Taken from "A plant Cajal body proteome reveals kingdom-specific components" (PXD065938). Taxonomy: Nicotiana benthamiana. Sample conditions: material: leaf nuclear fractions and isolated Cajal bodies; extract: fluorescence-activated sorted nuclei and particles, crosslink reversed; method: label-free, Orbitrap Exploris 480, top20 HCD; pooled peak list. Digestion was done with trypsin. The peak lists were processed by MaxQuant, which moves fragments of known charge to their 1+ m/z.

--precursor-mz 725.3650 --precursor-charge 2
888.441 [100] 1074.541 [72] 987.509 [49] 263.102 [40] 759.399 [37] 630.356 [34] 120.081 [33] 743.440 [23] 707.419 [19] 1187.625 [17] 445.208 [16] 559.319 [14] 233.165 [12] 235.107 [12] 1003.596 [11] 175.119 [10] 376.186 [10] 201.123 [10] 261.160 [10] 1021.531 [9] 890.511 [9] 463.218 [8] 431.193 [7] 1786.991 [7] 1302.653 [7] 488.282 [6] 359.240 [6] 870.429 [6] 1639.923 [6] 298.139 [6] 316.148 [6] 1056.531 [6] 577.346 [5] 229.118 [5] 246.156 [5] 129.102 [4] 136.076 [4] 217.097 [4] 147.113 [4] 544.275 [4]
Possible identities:
  FDLSVEEAAELAR, almost certain
Modifications: none | Molecular formula: C63H100N16O23 | Theoretical neutral mass: 1448.7147 Da | Intensity explained: 79% | Bonds covered: 12 of 12 | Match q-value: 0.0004 | Neutral mass: 1448.715 Da | Stretches of unproven order: none
Annotated peaks: imm. F 120.081; y1 175.119; LS internal 201.123; DL internal 229.118; a2 235.107; y2 246.156; b2 263.102; DLS-H2O internal 298.139; DLS internal 316.148; y3 359.240; b3 376.186; b4-H2O 445.208; b4 463.218; y4 488.282; b5-H2O 544.275; y5 559.319; y6 630.356; y7 759.399; y8-H2O 870.429; y8 888.441; y9 987.509; y10-H2O 1056.531; y10 1074.541; y11 1187.625; y12 1302.653